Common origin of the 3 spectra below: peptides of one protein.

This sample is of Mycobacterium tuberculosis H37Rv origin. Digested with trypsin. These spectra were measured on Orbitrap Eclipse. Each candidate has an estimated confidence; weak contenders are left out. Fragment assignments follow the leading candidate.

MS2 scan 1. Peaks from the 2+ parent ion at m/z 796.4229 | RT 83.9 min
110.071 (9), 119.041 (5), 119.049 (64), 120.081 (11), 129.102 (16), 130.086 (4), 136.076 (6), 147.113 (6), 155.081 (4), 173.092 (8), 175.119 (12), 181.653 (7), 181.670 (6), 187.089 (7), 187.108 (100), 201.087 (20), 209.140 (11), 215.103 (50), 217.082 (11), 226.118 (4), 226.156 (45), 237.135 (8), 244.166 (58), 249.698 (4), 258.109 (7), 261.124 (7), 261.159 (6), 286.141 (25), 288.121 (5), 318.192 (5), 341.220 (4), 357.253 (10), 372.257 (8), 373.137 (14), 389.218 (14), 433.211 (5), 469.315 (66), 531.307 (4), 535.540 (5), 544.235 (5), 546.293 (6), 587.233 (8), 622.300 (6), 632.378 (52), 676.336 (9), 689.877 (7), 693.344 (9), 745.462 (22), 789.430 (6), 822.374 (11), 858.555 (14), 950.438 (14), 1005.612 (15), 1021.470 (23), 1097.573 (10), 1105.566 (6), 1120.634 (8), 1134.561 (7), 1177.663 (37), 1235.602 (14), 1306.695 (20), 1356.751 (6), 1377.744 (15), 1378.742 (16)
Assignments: 120.081: imm. F, 129.102: y1-H2O, 130.086: y1-NH3, 136.076: imm. Y, 147.113: y1, 173.092: internal AE-CO, 187.108: a2, 201.087: internal AE, 215.103: b2, 226.156: y2-H2O, 244.166: y2, 258.109: internal AEG, 261.124: internal YP, 261.159: internal FL, 286.141: b3, 373.137: internal AEGD, 389.218: internal YPK, 433.211: internal GDFL, 469.315: y4, 587.233: b6, 632.378: y5, 745.462: y6, 858.555: y7, 1005.612: y8, 1120.634: y9, 1177.663: y10, 1306.695: y11, 1377.744: y12, 1378.742: y12 M+1
Shortlist: {"DVAEGDFLIYPKPK": "99%"}

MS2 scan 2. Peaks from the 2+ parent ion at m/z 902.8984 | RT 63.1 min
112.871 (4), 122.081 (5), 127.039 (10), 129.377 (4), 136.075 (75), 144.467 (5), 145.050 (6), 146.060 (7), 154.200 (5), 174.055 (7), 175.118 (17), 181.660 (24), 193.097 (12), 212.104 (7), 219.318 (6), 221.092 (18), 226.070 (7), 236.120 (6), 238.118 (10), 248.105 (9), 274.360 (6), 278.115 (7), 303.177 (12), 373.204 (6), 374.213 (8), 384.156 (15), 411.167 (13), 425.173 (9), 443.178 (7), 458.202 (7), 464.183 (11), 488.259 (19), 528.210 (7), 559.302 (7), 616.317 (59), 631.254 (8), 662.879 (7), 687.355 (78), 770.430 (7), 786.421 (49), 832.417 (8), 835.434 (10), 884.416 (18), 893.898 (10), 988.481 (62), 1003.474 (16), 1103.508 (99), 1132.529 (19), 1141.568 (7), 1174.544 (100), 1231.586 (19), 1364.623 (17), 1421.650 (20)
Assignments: 136.075: imm. Y, 175.118: y1, 193.097: a2, 221.092: b2, 248.105: internal GW(+3.99), 278.115: internal GYG, 303.177: y2, 374.213: y3, 384.156: b3, 411.167: internal YGW(+3.99), 488.259: y4, 559.302: y5, 616.317: y6, 631.254: b5, 687.355: y7, 786.421: y8, 884.416: y9-NH3, 893.898: p-H2O²⁺, 988.481: y10, 1103.508: y11, 1174.544: y12, 1364.623: y13, 1421.650: y14
Shortlist: {"YGYGW(+3.99)ADSDVAGANAQR": "90%"}

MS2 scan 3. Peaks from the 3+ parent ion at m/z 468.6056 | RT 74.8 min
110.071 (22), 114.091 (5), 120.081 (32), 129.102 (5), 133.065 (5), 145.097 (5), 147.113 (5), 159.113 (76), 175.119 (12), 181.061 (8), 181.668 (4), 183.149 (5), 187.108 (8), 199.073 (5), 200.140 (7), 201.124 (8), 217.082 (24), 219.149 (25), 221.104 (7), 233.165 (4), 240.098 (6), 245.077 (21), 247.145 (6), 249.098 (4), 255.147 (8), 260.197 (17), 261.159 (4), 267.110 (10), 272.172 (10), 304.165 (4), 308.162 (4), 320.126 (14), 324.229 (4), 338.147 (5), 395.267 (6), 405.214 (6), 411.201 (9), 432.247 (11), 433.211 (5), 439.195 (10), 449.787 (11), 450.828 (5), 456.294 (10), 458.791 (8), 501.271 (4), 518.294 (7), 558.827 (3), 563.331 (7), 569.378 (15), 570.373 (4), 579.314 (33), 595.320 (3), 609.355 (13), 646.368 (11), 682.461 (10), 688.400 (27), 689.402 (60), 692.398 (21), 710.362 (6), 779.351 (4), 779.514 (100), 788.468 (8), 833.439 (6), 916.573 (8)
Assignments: 110.071: imm. H, 159.113: a2, 175.119: y1, 187.108: b2, 255.147: y2-NH3, 272.172: y2, 324.229: internal PLL, 338.147: internal AEH, 395.267: internal PLLA, 439.195: internal TAEH, 456.294: y4, 458.791: y8²⁺, 501.271: b10-H2O²⁺, 558.827: y10²⁺, 569.378: y5, 609.355: y11²⁺, 682.461: y6, 779.514: y7, 916.573: y8
Shortlist: {"SVTAEHPLLAIPR": "99%"}

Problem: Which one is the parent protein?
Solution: Iron-sulfur cluster assembly SufBD family protein Rv1461 (Rv1461, P9WFP7).

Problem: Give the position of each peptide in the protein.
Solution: YGYGWADSDVAGANAQR (32-48), SVTAEHPLLAIPR (314-326), DVAEGDFLIYPKPK (360-373).

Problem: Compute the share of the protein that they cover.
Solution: A total of 44 of 846 residues (5%).